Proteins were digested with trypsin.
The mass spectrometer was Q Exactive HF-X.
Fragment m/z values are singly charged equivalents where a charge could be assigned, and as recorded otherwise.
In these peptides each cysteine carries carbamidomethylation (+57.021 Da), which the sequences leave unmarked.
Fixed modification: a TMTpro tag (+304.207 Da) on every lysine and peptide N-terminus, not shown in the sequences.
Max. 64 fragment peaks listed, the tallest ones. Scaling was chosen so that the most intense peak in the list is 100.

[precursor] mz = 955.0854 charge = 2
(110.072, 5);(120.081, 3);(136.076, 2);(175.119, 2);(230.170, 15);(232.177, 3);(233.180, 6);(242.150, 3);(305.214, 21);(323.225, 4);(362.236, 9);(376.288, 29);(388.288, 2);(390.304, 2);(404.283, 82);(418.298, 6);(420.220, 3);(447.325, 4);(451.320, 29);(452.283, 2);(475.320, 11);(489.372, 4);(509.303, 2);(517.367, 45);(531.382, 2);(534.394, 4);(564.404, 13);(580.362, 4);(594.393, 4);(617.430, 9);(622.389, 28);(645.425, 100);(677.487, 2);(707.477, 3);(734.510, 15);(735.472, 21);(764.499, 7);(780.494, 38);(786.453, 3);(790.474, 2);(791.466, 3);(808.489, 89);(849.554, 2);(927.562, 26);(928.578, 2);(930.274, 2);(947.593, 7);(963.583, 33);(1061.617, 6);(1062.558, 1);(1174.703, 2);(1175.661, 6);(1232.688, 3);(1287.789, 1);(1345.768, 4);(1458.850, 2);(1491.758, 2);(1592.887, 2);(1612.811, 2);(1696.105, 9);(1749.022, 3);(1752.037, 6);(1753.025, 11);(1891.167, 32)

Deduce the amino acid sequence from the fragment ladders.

The precursor is at m/z 955.0854, its charge is 2+, and its neutral mass is 1908.156 Da.

The y ladder begins at 19.018 (water plus a proton) and is read from the C-terminus:
y1 451.320: +432.302 = K(+304.21)
y2 564.404: +113.084 = L/I
y3 677.487: +113.083 = L/I
y4 734.510: +57.023 = G
y? 1061.617: +327.107 = a gap, left open
y? 1174.703: +113.086 = L/I
y? 1287.789: +113.086 = L/I
Final y -> MH+: 621.37 = a gap, left open

b ladder as read from the N-terminus, with a proton (1.007) as the base:
b1 362.236: +361.229 = G with the terminal +304.21
b2 475.320: +113.084 = L/I
b3 622.389: +147.069 = F
b4 735.472: +113.083 = L/I
b6 963.583: +228.111 = a gap consistent with D + L/I, or E + V, or M + P
b8 1175.661: +212.078 = a gap consistent with D + P
b9 1232.688: +57.027 = G
b10 1345.768: +113.080 = L/I
b11 1458.850: +113.082 = L/I
From: last b ion; to: whole peptide (MH+ - H2O); difference: 432.30 = K(+304.21)

Across the two ladders, b 963.583 to the complement of y 1061.617: 115.03 = D

The steps fix GLFLLD[gap 212.078]GLLK, where a mass stands for residues that they leave open. Any L could be I.

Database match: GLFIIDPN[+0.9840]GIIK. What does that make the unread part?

The gap of 212.078 is PN[+0.9840], calculated 212.080.
Peptide mass: 1908.158 Da (calculated).

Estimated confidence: very strong
Fragment assignments:
| m/z | ion |
|---|---|
| 120.08 | imm. F |
| 305.21 | whole tag |
| 362.24 | b_1 |
| 447.33 | a_2 |
| 451.32 | y_1 |
| 475.32 | b_2 |
| 564.40 | y_2 |
| 594.39 | a_3 |
| 622.39 | b_3 |
| 677.49 | y_3 |
| 707.48 | a_4 |
| 734.51 | y_4 |
| 735.47 | b_4 |
| 963.58 | b_6 |
| 1061.62 | y_7 |
| 1174.70 | y_8 |
| 1175.66 | b_8 |
| 1232.69 | b_9 |
| 1287.79 | y_9 |
| 1345.77 | b_10 |
| 1458.85 | b_11 |